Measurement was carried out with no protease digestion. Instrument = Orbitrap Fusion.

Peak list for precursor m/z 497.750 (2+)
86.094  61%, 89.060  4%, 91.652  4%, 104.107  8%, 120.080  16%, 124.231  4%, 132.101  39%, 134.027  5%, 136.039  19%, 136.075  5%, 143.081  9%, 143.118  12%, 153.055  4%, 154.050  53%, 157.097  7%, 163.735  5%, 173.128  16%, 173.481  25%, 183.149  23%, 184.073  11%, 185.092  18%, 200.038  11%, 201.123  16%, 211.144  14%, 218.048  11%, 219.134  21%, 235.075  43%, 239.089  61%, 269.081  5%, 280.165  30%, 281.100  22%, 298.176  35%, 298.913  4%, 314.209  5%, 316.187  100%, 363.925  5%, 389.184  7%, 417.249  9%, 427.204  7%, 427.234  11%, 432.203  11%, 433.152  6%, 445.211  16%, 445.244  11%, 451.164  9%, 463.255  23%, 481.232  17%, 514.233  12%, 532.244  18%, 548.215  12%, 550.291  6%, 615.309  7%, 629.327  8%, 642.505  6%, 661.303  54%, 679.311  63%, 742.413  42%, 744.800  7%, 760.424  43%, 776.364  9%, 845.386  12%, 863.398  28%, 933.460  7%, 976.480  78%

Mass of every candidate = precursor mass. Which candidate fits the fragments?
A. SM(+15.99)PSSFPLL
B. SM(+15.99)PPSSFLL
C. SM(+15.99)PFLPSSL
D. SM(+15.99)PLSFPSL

Option D, SM(+15.99)PLSFPSL.

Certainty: very high
What each peak is:
316.187 y(3)
679.311 b(6)
86.094 imm L/I
661.303 b(6)-H2O
235.075 b(2)
760.424 y(7)
742.413 y(7)-H2O
132.101 y(1)
298.176 y(3)-H2O
863.398 b(8)
463.255 y(4)
183.149 internal PL-CO
219.134 y(2)
532.244 b(5)
185.092 internal PS
445.211 b(4)
120.080 imm F
201.123 y(2)-H2O
211.144 internal PL
845.386 b(8)-H2O
514.233 b(5)-H2O
445.244 y(4)-H2O
776.364 b(7)
629.327 internal PLSFPS
427.204 b(4)-H2O
157.097 internal PS-CO
550.291 y(5)